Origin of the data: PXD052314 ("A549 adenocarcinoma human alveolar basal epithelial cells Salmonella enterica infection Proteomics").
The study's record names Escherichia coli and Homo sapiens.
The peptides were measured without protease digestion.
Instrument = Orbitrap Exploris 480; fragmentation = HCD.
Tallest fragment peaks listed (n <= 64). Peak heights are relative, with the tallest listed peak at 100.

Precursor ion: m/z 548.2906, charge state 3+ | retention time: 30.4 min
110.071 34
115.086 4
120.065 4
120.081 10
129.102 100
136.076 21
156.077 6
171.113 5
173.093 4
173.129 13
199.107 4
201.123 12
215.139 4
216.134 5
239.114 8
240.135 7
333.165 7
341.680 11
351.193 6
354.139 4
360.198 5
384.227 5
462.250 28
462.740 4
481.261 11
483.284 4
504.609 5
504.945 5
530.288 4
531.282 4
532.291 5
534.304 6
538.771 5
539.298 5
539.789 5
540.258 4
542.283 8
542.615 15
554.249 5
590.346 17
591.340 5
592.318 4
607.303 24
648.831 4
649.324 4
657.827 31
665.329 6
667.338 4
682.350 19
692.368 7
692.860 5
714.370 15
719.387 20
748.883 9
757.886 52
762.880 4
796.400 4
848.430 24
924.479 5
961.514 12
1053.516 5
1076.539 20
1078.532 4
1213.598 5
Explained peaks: y4 at 462.250, y5 +K at 590.346, y6 +E at 719.387, y6++ at 360.198, y7 +E at 848.430, y8 +I at 961.514, y8++ at 481.261, y9 +D at 1076.539, y9++ at 538.771, y10 +H at 1213.598, y10++ at 607.303, y11++ +T at 657.827, y12++ +I at 714.370, y13++ +S at 757.886, b2 +KS at 216.134, b6 at 682.350, b6++ at 341.680, b8 +IE at 924.479, b8++ at 462.740, b9 +E at 1053.516, y6-H2O++ at 351.193, y13-H2O++ at 748.883, b2-NH3 at 199.107, b6-NH3 at 665.329, b6-NH3++ at 333.165, parent-H2O+++ at 542.283, parent-NH3+++ at 542.615, internal SI-CO at 173.129, internal SI at 201.123, internal IT at 215.139, internal TH at 239.114, internal THD at 354.139, immonium H at 110.071
Leading candidate: KSITHDIEEKGVRM
Chance of being right: 99%
Chemical formula: C69H119N21O23S
Calculated monoisotopic mass: 1641.8508 Da
Backbone bonds with an ion: 10 of 13
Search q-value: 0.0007
Species: Homo sapiens
Order not shown by the fragments: G11-M14